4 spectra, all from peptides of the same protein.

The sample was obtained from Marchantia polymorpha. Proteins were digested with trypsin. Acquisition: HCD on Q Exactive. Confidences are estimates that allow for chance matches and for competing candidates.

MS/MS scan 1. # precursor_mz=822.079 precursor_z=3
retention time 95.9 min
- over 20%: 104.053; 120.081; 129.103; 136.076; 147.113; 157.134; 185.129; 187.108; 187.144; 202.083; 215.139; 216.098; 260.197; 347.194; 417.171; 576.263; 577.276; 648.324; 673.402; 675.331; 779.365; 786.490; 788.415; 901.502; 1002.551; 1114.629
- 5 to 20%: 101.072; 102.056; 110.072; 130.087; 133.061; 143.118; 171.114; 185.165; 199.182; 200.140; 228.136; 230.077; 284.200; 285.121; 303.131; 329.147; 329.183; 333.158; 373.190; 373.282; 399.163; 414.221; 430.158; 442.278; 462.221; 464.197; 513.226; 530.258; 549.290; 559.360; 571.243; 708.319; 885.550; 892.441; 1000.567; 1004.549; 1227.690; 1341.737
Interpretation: ALMGGFAMIDNNNLTILVNDAEK
Assignment confidence: 0.99
Other contenders: none found
Fragment matches: 102.056 imm. E; 104.053 imm. M; 120.081 imm. F; 129.103 y(1)-18; 130.087 y(1)-17; 147.113 y(1); 157.134 a(2); 185.129 b(2); 187.144 internal LT-28; 200.140 internal NL-28; 202.083 internal DN-28; 215.139 internal LT; 228.136 internal NL; 230.077 internal DN; 329.147 internal VND; 329.183 y(3)-18; 333.158 internal GGFA; 347.194 y(3); 373.190 b(4); 430.158 internal NDAE; 462.221 y(4); 549.290 a(6); 576.263 y(5); 577.276 b(6); 648.324 b(7); 675.331 y(6); 779.365 b(8); 788.415 y(7); 892.441 b(9); 901.502 y(8); 1002.551 y(9)

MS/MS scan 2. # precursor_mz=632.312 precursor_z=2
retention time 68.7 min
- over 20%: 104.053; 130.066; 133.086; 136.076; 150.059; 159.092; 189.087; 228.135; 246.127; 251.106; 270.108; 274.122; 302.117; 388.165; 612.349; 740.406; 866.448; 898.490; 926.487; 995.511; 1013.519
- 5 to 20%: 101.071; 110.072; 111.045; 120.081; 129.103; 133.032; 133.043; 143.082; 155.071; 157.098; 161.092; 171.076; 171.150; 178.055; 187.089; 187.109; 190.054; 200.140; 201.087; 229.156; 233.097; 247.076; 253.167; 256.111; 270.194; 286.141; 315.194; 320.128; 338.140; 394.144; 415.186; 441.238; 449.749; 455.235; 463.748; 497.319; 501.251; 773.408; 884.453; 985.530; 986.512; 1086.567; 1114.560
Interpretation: IRLNDQWSTM
Assignment confidence: 0.99
Other contenders: none found
Fragment matches: 101.071 imm. Q; 104.053 imm. M; 150.059 y(1); 159.092 imm. W; 161.092 internal ST-28; 171.076 internal ST-18; 189.087 internal ST; 200.140 internal LN-28; 228.135 internal LN; 233.097 y(2)-18; 251.106 y(2); 253.167 b(2)-17; 256.111 internal WS-18; 270.194 b(2); 274.122 internal WS; 320.128 y(3)-18; 338.140 y(3); 455.235 b(7)-17(2+); 463.748 b(7)(2+); 497.319 b(4); 612.349 b(5); 740.406 b(6); 898.490 a(7); 926.487 b(7); 985.530 a(8); 995.511 b(8)-18; 1013.519 b(8); 1086.567 a(9); 1114.560 b(9)

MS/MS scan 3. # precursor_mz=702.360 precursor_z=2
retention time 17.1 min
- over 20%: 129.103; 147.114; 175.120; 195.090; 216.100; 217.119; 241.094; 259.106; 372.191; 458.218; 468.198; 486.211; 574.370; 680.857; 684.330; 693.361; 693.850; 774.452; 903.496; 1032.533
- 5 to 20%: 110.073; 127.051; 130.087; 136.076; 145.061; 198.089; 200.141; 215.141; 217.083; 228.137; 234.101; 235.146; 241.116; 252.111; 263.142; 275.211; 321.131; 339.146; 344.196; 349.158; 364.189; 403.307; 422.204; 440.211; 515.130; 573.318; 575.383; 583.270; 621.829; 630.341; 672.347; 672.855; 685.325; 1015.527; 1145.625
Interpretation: [Carbamyl]-TNLEEAEGNKKK
Assignment confidence: 0.85
Other contenders: none found
Fragment matches: 129.103 y(1)-18; 130.087 y(1)-17; 145.061 b(1); 147.114 y(1); 200.141 internal NL-28; 228.137 internal NL; 241.094 b(2)-18; 259.106 b(2); 275.211 y(2); 344.196 a(3); 372.191 b(3); 403.307 y(3); 573.318 y(10)(2+); 574.370 y(5); 621.829 y(11)-17(2+); 630.341 y(11)(2+); 693.361 precursor-18(2+); 693.850 precursor-17(2+); 774.452 y(7); 903.496 y(8); 1015.527 y(9)-17; 1032.533 y(9); 1145.625 y(10)

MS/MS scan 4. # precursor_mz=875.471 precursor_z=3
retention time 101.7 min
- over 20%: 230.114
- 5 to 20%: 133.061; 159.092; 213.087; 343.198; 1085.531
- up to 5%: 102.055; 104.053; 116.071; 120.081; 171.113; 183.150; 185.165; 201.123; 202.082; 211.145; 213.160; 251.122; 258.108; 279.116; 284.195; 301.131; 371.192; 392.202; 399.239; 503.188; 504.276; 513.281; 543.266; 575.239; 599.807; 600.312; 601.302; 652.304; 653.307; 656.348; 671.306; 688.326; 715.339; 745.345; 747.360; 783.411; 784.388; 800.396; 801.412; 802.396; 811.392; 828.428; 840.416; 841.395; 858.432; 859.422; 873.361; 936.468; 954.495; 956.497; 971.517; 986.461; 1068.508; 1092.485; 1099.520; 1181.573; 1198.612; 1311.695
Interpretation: IVWNSDIQEIILSTNSGQIGILPN
Assignment confidence: 0.99
Other contenders: none found
Fragment matches: 102.055 imm. E; 133.061 y(1); 159.092 imm. W; 171.113 internal IG; 183.150 internal LP-28; 185.165 a(2); 201.123 internal LS; 202.082 internal NS; 211.145 internal LP; 213.087 y(2)-17; 213.160 b(2); 230.114 y(2); 258.108 internal QE; 284.195 internal IGI; 301.131 internal WN; 343.198 y(3); 371.192 internal IQE; 399.239 b(3); 503.188 internal WNSD; 513.281 b(4); 600.312 b(5); 715.339 b(6); 811.392 b(7)-17; 828.428 b(7); 1068.508 b(9)-17; 1085.531 b(9); 1198.612 b(10); 1311.695 b(11)

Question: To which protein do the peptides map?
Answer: ATP synthase epsilon chain, chloroplastic (atpE, P06285).

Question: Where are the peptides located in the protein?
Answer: IVWNSDIQEIILSTNSGQIGILPN (12-35), IRLNDQWSTM (50-59), ALMGGFAMIDNNNLTILVNDAEK (60-82), TNLEEAEGNKKK (100-111).

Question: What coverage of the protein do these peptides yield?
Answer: The covered part amounts to 69 of 135 residues (51%).